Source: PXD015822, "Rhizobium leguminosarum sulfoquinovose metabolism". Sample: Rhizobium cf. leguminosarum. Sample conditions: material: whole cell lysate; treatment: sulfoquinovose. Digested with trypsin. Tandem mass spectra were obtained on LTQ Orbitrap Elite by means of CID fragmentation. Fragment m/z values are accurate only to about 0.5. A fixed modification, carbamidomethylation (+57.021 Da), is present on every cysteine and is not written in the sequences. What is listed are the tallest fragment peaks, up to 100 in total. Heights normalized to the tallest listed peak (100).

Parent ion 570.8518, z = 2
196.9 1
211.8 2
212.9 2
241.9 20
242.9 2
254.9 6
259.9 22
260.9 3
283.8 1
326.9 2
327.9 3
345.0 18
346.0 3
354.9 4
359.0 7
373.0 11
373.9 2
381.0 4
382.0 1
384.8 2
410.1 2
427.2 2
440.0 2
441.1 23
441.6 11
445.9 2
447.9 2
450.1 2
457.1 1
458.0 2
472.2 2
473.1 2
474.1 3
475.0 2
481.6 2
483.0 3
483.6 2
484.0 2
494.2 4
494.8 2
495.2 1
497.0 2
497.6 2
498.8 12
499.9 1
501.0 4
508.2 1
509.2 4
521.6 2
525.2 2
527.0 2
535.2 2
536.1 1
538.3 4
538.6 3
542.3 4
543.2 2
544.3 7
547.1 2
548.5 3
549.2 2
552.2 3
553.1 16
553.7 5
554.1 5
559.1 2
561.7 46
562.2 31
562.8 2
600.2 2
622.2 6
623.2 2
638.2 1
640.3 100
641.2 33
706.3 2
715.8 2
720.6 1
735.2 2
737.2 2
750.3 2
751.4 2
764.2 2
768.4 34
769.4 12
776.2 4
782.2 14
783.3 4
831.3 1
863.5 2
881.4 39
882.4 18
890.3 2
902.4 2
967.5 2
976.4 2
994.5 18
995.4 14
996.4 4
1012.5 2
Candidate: GSDLKPAIVIK (prob. 99%)
Modifications: none
Calculated mass: 1139.6914 Da
Error: -2.1 ppm
Matched intensity: 65%
Backbone bonds with an ion: 7 of 10
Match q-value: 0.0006
Neutral mass: 1139.689 Da
What each peak is: b3-H2O+ (241.9), b3+ (259.9), a4+ (345.0), b4-H2O+ (354.9), y3+ (359.0), b4+ (373.0), b4+ isotope (373.9), y8++ or b9++ (441.1), b5-H2O+ (483.0), y9++ (498.8), b5+ (501.0), y10++ (542.3), p-H2O++ (561.7), y6+ (640.3), y6+ isotope (641.2), b8-H2O+ (764.2), y7+ (768.4), y7+ isotope (769.4), b8+ (782.2), b8+ isotope (783.3), y8+ or b9+ (881.4), b10+ (994.5), b10+ isotope (995.4)